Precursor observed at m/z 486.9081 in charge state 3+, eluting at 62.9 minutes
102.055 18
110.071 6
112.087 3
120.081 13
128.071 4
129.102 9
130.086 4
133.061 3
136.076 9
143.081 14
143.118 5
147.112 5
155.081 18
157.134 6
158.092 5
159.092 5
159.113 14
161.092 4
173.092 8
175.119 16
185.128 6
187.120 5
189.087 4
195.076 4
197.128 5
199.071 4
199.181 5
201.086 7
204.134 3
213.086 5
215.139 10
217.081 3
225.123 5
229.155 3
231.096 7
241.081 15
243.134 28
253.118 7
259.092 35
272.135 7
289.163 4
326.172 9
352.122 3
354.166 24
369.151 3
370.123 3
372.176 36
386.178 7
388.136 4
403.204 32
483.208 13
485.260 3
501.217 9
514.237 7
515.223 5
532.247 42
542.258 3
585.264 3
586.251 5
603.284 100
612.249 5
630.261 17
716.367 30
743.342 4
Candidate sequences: {"EELEEILAENNR": "high"}
PTMs: none
Bonds covered: 10 of 11
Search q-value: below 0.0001
Source protein: Arginine and glutamate-rich protein 1 (Arglu1, Q9VL63)
Neutral mass: 1457.702 Da
Order not fixed by the main ion series: none
Peak assignments:
102.055 18 a1
110.071 6 ?
112.087 3 imm(R-NH3)
120.081 13 ?
128.071 4 ?
129.102 9 ?
130.086 4 ?
133.061 3 ?
136.076 9 ?
143.081 14 ?
143.118 5 ?
147.112 5 ?
155.081 18 ?
157.134 6 LA-CO internal
158.092 5 y1-NH3
159.092 5 ?
159.113 14 ?
161.092 4 ?
173.092 8 AE-CO internal
175.119 16 y1
185.128 6 LA internal
187.120 5 ?
189.087 4 ?
195.076 4 ?
197.128 5 ?
199.071 4 ?
199.181 5 ?
201.086 7 AE internal
204.134 3 ?
213.086 5 ?
215.139 10 EL-CO internal
217.081 3 ?
225.123 5 EL-H2O internal
229.155 3 ?
231.096 7 a2
241.081 15 b2-H2O
243.134 28 EL internal
253.118 7 ?
259.092 35 b2
272.135 7 y2-NH3
289.163 4 y2
326.172 9 ?
352.122 3 ?
354.166 24 b3-H2O
369.151 3 ?
370.123 3 ?
372.176 36 b3
386.178 7 y3-NH3
388.136 4 ?
403.204 32 y3
483.208 13 b4-H2O
485.260 3 LEEI internal
501.217 9 b4
514.237 7 y4-H2O
515.223 5 y4-NH3
532.247 42 y4
542.258 3 ?
585.264 3 ?
586.251 5 ?
603.284 100 y5
612.249 5 b5-H2O
630.261 17 b5
716.367 30 y6
743.342 4 b6

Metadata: The sample comes from Drosophila melanogaster. Proteolytic enzyme: trypsin. Mass spectrometer: Q Exactive. Fragmentation method: HCD.